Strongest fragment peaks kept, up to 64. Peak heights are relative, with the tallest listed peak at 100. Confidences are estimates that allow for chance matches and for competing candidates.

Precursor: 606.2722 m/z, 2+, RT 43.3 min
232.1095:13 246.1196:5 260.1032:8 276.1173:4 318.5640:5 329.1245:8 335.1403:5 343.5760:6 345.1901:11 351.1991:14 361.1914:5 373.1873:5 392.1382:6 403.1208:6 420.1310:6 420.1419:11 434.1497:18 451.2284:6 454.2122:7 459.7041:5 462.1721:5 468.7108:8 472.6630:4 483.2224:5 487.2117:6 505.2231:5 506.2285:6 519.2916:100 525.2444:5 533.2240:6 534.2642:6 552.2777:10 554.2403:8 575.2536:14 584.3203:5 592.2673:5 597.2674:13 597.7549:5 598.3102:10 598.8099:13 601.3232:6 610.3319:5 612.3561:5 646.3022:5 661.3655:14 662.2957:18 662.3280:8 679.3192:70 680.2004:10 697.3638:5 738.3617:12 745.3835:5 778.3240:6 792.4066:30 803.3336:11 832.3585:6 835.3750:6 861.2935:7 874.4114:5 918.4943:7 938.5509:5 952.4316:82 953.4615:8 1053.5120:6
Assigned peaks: y3 = 351.1991; y5 = 519.2916; y6 = 679.3192; y7 = 792.4066; y8 = 952.4316; b2 = 260.1032; b3 = 420.1419; b4 = 533.2240; y6-NH3 = 662.2957; a2 = 232.1095; a3 = 392.1382; a4 = 505.2231; prec-H2O++ = 597.2674; prec-NH3++ = 597.7549; internal C(cam)PA = 329.1245; internal VC(cam)I = 373.1873; internal C(cam)IC(cam) = 434.1497
Peptide call: C(cam)VC(cam)IC(cam)PAGFK (prob. 0.99)
Modifications: carbamidomethylation on C1, carbamidomethylation on C3 and carbamidomethylation on C5
Theoretical neutral mass: 1210.5297 Da
Bonds covered: 5 of 9
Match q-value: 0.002

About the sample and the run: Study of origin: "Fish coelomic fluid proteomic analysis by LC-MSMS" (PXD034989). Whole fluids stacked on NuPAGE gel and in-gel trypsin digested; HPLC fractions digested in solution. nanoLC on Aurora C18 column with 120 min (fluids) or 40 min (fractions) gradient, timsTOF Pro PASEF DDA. Protein cleavage by trypsin. Acquisition was done on timsTOF Pro.